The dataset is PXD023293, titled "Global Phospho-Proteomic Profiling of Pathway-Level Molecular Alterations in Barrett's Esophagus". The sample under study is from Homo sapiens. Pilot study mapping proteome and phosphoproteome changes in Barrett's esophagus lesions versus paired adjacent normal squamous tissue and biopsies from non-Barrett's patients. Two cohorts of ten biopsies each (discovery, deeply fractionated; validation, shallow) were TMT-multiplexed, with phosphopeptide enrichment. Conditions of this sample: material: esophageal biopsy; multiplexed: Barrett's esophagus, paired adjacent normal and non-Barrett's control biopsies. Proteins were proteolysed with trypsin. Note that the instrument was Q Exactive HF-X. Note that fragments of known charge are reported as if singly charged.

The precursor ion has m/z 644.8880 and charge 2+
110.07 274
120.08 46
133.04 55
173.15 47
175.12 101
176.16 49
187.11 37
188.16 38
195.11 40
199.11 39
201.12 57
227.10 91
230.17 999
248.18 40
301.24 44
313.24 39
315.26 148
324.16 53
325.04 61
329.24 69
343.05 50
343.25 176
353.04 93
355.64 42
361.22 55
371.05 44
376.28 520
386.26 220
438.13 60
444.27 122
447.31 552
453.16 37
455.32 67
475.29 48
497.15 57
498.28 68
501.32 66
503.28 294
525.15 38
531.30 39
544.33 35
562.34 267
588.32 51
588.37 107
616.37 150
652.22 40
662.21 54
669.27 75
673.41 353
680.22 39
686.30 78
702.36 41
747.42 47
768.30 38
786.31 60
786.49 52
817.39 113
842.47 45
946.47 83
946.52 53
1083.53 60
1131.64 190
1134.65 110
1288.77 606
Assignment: [TMT6plex]-IC[Carbamidomethyl]LPEAK[TMT6plex], 75%; else [TMT6plex]-LC[Carbamidomethyl]IPEAK[TMT6plex], 20%
These differ only by I and L, which have the same mass.
Labelled peaks (first sequence): 230.17 [cleaved tag], 1288.77 [precursor], 447.31 [y2], 376.28 [y1], 673.41 [y4], 503.28 [b2], 343.25 [b1], 616.37 [b3], 315.26 [a1], 588.37 [a3], 133.04 [imm(C(cam))], 946.52 [y6], 786.49 [y5], 475.29 [a2], 842.47 [b5]